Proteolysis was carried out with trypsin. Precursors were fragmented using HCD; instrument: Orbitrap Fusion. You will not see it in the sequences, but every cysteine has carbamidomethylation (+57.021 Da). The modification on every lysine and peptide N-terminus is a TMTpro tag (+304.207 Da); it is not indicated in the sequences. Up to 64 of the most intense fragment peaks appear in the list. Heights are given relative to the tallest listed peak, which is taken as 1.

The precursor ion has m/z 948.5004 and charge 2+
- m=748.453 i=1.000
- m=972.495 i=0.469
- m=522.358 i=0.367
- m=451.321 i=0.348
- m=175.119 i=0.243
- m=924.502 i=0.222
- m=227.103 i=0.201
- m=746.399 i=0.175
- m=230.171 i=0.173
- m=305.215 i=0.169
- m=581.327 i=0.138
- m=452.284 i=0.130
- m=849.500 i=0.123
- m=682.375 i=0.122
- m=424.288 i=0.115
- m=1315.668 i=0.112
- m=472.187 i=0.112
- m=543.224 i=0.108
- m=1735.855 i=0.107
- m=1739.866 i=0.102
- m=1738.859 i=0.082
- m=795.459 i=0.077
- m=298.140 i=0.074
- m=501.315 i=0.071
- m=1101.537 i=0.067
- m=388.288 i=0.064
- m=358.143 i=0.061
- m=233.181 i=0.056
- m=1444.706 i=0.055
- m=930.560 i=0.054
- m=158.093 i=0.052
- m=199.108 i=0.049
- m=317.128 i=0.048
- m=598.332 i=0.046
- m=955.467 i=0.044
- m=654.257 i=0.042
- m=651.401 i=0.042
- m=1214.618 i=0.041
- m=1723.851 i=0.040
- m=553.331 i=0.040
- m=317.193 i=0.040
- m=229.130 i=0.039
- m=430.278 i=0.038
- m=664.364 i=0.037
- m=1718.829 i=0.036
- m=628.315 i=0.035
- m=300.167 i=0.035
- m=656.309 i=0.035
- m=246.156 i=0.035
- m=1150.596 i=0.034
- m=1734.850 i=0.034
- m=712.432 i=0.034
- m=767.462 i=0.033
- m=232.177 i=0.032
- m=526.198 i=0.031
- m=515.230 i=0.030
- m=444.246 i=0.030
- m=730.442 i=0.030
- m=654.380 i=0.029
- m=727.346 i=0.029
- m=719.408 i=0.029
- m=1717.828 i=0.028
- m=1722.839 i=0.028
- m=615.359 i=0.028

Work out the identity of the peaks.
ion	m/z
y1 +R	175.119
y2 +A	246.156
y3 +A	317.193
y4 +L	430.278
y5 +A	501.315
y6 +N	615.359
y7 +M	746.399
y9 +PE	972.495
y10 +E	1101.537
y11 +L	1214.618
y12 +T	1315.668
y13 +E	1444.706
b1 +F	452.284
b2 +E	581.327
b3 +T	682.375
b4 +L	795.459
b5 +E	924.502
b7 +PE	1150.596
y1-NH3	158.093
y2-NH3	229.130
y3-NH3	300.167
y6-NH3	598.332
y9-NH3	955.467
b3-H2O	664.364
a1	424.288
a2	553.331
a3	654.380
a4	767.462
int(MNA)	317.128
int(PEM)	358.143
int(PEMN)	472.187
int(PEMNA)	543.224
int(PEMNAL)	656.309
intact tag	305.215

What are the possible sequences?
1) FETLEPEMNALAAR: 99%

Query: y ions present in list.
y1, y2, y3, y4, y5, y6, y7, y9, y10, y11, y12 and y13.